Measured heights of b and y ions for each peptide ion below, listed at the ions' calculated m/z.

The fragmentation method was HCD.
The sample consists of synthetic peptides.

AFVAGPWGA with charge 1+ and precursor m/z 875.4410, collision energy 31
318.1812  22 [b3]
333.1557  8 [y3]
430.2085  100 [y4]
487.2299  69 [y5]
543.2925  8 [b6]
558.2671  47 [y6]
657.3355  16 [y7]
729.3719  20 [b7]
786.3933  22 [b8]

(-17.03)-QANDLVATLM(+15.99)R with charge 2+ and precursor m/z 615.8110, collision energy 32
175.1190  6 [y1]
183.0764  3 [b2]
297.1194  17 [b3]
322.1544  5 [y2]
412.1463  100 [b4]
435.2384  8 [y3]
525.2303  25 [b5]
536.2861  17 [y4]
607.3232  67 [y5]
624.2988  6 [b6]
706.3916  36 [y6]
819.4757  5 [y7]
934.5026  1 [y8]

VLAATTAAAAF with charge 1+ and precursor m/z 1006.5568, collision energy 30
213.1598  29 [b2]
284.1969  73 [b3]
355.2340  78 [b4]
456.2816  45 [b5]
557.3293  30 [b6]
628.3665  100 [b7]
699.4036  60 [b8]
770.4407  56 [b9]

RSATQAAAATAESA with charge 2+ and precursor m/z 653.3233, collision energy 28
177.0870  100 [y2]
306.1296  25 [y3]
343.6826  12 [b7++]
377.1667  15 [y4]
379.2012  45 [b8++]
414.7198  40 [b9++]
465.2436  66 [b10++]
478.2144  19 [y5]
500.7621  21 [b11++]
549.2515  13 [y6]
565.2834  39 [b12++]
608.7994  24 [b13++]
615.3209  22 [b6]
620.2886  6 [y7]
686.3580  37 [b7]
691.3257  3 [y8]
757.3951  64 [b8]
828.4323  97 [b9]
929.4799  63 [b10]
1000.5170  63 [b11]
1129.5596  64 [b12]

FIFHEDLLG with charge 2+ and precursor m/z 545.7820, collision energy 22
189.1234  16 [y2]
261.1598  3 [b2]
395.1819  1 [b6++]
451.7240  13 [b7++]
508.2660  12 [b8++]
789.3566  8 [b6]
830.4043  6 [y7]
902.4407  100 [b7]
1015.5247  2 [b8]

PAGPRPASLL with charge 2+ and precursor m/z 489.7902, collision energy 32
132.1019  49 [y1]
169.0972  40 [b2]
226.1186  12 [b3]
240.1399  3 [b5++]
245.1860  17 [y2]
324.1848  8 [b7++]
367.7008  46 [b8++]
424.2429  12 [b9++]
479.2725  13 [b5]
500.3079  5 [y5]
647.3624  13 [b7]
656.4090  2 [y6]
734.3944  95 [b8]
753.4617  17 [y7]
810.4832  100 [y8]
847.4785  47 [b9]
881.5203  90 [y9]

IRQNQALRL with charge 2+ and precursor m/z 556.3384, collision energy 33
270.1924  3 [b2]
288.2030  1 [y2]
320.6799  2 [b5++]
356.1985  1 [b6++]
401.2871  1 [y3]
472.3242  2 [y4]
490.7910  6 [b8++]
499.7963  100 [y8++]
512.2939  1 [b4]
600.3828  2 [y5]
640.3525  2 [b5]
711.3896  6 [b6]
714.4257  4 [y6]
824.4737  6 [b7]
842.4843  10 [y7]